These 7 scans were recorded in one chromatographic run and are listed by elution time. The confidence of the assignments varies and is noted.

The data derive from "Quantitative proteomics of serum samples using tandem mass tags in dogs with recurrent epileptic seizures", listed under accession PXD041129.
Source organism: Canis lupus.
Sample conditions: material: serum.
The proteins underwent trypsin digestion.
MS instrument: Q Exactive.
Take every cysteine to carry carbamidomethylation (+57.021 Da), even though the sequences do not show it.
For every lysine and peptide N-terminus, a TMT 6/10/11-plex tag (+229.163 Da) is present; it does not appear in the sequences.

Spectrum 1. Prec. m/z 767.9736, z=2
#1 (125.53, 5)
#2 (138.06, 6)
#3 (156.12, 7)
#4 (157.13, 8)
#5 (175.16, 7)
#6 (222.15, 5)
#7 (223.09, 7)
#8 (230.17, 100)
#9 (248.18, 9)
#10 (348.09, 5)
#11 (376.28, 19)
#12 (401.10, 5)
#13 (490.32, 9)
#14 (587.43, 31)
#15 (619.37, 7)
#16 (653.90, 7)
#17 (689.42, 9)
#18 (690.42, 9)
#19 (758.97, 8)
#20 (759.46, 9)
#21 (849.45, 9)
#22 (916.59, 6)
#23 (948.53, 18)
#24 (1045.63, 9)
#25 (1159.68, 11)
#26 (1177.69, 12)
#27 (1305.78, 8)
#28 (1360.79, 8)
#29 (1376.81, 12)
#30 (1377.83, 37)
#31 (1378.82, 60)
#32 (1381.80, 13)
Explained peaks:
- 376.28: y1
- 490.32: y2
- 619.37: y3
- 849.45: y5
- 948.53: y6
- 587.43: b1
- 916.59: b4
- 1045.63: b5
- 1159.68: b6
- 758.97: parent-H2O++
- 759.46: parent-NH3++
- 230.17: whole tag
Best match: KVTEENK
Match probability: 80%
Alternatives: another sequence or form - 20%
Observed mass: 1533.933 Da

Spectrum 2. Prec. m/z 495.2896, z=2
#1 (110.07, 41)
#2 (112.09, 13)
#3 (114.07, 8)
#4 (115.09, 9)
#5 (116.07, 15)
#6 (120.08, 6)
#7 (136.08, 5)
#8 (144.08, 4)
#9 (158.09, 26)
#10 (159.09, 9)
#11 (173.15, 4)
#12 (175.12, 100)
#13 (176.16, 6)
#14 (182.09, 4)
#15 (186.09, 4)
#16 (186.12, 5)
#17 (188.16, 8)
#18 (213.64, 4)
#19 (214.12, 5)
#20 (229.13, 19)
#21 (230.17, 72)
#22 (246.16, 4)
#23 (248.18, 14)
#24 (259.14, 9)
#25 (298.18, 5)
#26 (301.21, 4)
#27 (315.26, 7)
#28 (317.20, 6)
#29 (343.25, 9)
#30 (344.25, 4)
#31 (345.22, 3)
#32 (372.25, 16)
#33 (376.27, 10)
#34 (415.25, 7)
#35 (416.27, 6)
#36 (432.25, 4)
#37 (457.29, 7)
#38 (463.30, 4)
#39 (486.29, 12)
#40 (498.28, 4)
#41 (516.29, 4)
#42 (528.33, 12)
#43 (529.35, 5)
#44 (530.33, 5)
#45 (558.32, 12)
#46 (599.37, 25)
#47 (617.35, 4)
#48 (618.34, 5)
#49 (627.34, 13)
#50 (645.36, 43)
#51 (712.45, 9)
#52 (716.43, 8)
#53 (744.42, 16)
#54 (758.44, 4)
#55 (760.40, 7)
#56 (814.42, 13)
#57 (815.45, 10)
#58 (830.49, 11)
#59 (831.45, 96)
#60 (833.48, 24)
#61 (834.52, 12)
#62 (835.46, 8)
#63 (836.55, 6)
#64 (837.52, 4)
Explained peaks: no ion series assigned
Best match: unidentified
Observed mass: 988.565 Da

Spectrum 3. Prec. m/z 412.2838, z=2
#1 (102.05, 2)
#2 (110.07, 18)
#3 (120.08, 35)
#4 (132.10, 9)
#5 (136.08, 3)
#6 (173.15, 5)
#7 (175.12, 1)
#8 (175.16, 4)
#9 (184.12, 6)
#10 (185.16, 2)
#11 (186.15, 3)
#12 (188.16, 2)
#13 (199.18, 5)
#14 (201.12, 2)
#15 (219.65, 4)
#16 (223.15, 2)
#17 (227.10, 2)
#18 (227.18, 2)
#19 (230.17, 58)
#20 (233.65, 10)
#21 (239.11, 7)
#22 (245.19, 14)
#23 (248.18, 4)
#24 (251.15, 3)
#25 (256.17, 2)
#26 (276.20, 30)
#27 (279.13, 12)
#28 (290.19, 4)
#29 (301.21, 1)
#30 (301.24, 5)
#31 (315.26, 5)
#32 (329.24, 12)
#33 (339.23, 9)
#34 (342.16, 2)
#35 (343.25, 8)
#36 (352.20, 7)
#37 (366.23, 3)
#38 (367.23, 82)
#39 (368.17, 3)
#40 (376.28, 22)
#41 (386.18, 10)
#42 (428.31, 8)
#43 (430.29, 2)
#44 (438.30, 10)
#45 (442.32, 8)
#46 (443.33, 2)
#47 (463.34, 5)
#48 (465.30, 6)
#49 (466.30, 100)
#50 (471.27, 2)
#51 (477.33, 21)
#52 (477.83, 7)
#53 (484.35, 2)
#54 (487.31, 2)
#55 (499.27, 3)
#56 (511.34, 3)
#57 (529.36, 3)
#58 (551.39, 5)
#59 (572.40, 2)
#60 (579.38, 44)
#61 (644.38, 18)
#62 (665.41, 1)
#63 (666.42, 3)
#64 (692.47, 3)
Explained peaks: no ion series assigned
Best match: unassigned
Observed mass: 822.553 Da

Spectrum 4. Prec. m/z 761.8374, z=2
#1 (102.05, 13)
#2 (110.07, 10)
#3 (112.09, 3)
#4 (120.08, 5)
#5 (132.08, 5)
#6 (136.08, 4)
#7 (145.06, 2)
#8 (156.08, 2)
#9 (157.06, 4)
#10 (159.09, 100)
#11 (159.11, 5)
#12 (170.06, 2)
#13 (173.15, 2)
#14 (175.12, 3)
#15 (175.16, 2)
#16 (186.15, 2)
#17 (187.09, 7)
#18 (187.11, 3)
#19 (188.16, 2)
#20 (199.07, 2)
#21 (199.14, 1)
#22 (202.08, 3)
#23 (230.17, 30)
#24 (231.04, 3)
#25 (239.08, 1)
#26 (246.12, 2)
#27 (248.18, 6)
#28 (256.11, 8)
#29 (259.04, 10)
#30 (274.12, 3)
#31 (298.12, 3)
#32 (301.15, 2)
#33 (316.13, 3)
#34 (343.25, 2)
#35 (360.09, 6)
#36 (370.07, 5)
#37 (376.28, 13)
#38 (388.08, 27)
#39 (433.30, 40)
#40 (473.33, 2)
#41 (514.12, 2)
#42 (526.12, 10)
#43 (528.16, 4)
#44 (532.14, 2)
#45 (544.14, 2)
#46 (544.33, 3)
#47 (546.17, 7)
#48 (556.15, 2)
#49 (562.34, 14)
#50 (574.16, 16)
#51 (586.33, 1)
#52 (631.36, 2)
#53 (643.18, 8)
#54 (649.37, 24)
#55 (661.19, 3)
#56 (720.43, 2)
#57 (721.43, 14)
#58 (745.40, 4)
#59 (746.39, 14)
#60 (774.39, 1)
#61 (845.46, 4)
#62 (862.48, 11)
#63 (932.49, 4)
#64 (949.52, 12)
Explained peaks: no ion series assigned
Best match: none found
Observed mass: 1521.660 Da

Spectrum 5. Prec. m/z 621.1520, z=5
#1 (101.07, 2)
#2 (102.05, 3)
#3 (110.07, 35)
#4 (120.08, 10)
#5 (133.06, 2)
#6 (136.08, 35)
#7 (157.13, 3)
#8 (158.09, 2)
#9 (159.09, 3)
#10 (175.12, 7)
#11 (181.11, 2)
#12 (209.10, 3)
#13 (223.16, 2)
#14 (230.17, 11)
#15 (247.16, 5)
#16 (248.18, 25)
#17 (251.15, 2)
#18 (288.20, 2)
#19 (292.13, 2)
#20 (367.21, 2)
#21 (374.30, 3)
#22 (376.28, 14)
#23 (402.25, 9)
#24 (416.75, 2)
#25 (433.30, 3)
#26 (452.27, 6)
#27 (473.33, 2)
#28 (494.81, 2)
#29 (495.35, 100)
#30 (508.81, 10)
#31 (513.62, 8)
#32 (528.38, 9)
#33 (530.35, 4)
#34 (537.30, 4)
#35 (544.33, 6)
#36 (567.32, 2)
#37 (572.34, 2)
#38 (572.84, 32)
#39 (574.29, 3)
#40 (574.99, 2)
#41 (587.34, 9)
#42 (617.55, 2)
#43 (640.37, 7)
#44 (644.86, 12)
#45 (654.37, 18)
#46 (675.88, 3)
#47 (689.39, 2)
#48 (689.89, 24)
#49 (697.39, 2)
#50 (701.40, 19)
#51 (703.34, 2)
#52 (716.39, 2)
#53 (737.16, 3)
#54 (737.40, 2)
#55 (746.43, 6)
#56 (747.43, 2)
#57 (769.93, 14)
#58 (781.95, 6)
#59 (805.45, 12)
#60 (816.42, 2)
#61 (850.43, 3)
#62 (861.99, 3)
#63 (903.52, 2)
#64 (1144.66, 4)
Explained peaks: no ion series assigned
Best match: no reliable match
Observed mass: 3100.724 Da
Some peaks fit a peptide that may have been co-isolated: RPYSVAIAGYALAHLDKLEGDNLR (5+), giving y1 175.12, y2 288.20, y3 402.25, y6 703.34, y7 816.42, b6 903.52, b9 1144.66

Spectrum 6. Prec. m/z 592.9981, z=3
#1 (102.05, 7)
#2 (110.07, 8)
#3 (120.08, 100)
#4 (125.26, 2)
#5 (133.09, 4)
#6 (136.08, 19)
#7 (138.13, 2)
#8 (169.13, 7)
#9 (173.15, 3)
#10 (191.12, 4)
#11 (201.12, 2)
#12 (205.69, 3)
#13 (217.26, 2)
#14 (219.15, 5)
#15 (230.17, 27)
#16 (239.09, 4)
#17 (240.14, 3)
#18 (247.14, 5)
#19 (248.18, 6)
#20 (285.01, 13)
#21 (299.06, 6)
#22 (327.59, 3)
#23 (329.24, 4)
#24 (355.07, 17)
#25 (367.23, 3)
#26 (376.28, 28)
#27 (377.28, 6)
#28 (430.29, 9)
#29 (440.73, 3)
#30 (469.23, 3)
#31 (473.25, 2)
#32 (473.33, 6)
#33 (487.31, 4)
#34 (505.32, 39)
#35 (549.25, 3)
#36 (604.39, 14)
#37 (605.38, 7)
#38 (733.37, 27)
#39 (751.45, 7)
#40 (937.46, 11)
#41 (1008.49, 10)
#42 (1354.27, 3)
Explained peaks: no ion series assigned
Best match: no peptide assigned
Observed mass: 1775.972 Da

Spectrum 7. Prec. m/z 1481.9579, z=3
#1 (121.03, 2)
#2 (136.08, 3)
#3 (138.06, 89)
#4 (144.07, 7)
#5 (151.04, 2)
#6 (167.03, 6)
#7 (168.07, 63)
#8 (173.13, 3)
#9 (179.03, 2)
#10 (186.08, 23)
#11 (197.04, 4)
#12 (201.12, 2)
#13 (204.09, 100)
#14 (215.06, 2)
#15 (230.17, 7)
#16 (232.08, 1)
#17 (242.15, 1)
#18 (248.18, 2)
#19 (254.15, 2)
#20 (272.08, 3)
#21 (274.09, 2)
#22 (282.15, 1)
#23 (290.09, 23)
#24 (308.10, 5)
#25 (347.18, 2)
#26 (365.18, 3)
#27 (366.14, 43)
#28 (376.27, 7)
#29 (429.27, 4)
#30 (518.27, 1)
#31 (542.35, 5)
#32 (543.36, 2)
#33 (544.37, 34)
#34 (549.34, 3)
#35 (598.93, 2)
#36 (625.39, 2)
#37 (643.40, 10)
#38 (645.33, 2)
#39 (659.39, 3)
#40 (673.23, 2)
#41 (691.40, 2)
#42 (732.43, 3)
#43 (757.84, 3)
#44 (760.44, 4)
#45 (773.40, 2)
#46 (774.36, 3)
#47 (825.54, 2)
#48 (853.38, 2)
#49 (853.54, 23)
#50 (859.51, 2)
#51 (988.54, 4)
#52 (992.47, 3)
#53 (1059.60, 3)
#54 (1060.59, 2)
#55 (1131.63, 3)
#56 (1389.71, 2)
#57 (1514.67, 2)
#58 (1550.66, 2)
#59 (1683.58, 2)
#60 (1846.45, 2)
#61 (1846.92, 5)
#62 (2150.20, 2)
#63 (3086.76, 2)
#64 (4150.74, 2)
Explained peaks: no ion series assigned
Best match: no peptide assigned
Observed mass: 4442.852 Da